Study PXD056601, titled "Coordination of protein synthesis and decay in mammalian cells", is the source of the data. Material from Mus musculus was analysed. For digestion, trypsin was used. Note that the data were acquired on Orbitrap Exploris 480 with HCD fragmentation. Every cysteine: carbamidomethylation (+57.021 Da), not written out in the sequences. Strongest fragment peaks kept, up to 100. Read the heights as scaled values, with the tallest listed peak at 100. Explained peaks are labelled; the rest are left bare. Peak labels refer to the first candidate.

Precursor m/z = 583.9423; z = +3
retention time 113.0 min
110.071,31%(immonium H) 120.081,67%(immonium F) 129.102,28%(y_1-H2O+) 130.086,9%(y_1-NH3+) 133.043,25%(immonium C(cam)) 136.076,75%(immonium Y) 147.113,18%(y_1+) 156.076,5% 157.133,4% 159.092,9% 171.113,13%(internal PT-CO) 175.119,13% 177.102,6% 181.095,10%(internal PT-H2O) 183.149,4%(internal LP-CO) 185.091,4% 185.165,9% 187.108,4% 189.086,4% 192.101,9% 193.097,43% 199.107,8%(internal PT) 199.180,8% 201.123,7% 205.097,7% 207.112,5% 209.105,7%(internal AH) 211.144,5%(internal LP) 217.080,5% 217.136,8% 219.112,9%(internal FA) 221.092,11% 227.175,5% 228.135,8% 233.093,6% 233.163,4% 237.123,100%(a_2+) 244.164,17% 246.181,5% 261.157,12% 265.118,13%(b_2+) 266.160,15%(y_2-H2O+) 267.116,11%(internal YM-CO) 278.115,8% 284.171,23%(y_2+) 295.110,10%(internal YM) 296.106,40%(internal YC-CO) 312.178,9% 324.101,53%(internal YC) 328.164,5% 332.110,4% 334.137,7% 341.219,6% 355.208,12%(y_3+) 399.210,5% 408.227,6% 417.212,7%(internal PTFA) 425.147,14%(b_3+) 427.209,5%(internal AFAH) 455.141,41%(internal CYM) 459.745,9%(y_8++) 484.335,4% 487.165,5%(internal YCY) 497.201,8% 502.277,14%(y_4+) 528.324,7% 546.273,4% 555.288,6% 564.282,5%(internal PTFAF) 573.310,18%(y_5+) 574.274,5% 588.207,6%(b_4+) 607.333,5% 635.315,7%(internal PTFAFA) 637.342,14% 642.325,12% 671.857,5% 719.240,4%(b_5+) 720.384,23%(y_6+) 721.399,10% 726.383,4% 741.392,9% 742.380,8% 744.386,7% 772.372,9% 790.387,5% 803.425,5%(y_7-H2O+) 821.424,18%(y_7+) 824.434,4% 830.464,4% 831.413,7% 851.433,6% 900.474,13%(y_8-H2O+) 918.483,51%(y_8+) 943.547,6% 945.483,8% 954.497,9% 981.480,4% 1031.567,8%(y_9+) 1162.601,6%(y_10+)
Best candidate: TYCYMLPTFAFAHK
ID confidence: very strong
Competing matches: none
Modified residues: only the fixed ones; Precursor mass error: -0.2 ppm; Share of listed intensity explained: 66%; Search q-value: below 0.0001; Protein: Pseudouridylate synthase 1 homolog (Pus1, Q9WU56); Species: Mus musculus; Precursor neutral mass: 1748.805 Da
Likely interfering peptide: GYGFVSFFNK (2+, m/z 583.28): b_2+ (221.092), y_2+ (261.157), b_3+ (278.115), y_4+ (555.288), y_5+ (642.325), y_6+ (741.392), y_8+ (945.483)